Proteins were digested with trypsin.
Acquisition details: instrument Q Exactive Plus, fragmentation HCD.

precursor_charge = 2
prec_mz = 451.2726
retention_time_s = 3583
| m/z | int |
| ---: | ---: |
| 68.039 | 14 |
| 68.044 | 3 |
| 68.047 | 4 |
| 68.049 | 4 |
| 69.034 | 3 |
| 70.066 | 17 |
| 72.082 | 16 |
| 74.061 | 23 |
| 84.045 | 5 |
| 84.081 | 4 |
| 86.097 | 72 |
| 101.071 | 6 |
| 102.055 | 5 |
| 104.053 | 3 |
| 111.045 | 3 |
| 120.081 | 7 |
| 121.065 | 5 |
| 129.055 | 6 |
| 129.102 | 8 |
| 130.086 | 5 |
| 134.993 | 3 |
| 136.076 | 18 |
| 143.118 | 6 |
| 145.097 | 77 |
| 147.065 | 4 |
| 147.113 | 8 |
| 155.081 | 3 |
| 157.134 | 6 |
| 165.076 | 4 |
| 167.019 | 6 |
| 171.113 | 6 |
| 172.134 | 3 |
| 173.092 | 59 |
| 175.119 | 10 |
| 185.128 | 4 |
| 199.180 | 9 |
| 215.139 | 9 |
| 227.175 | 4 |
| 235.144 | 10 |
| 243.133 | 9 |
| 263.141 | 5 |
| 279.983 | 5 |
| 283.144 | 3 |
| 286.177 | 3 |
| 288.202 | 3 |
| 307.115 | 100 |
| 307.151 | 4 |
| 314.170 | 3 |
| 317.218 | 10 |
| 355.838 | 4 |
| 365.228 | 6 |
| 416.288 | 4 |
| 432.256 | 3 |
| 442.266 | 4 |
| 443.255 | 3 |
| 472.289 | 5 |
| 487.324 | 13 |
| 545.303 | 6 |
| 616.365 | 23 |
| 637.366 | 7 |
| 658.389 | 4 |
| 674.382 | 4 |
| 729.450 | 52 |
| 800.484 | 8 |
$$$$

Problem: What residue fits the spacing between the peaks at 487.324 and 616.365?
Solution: Subtraction gives 129.041, which matches the residue mass of glutamate (E) (129.043).

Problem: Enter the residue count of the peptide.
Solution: Peptide length = 9 residues.

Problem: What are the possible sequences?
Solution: TALEAVGLK (prob. 0.99)

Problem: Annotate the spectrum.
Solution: 145.10 (a2), 86.10 (imm L/I), 173.09 (b2), 729.45 (y7), 616.37 (y6), 74.06 (a1), 72.08 (imm V), 487.32 (y5), 317.22 (y3), 243.13 (LE internal), 215.14 (LE-CO internal), 147.11 (y1), 129.10 (y1-H2O), 800.48 (y8), 365.23 (y7^2), 157.13 (AL-CO internal), 143.12 (AV-CO internal), 171.11 (AV internal), 84.05 (imm E-H2O), 130.09 (y1-NH3), 102.06 (imm E), 416.29 (y4), 442.27 (p-H2O^2), 84.08 (imm K-NH3), 185.13 (AL internal), 286.18 (b3), 314.17 (ALE internal), 155.08 (b2-H2O)

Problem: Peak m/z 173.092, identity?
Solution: The peak at m/z 173.092 comes from b2, that is, the first 2 residues (TA), charge 1+.

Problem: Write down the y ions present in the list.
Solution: y1, y3, y4, y5, y6, y7 and y8.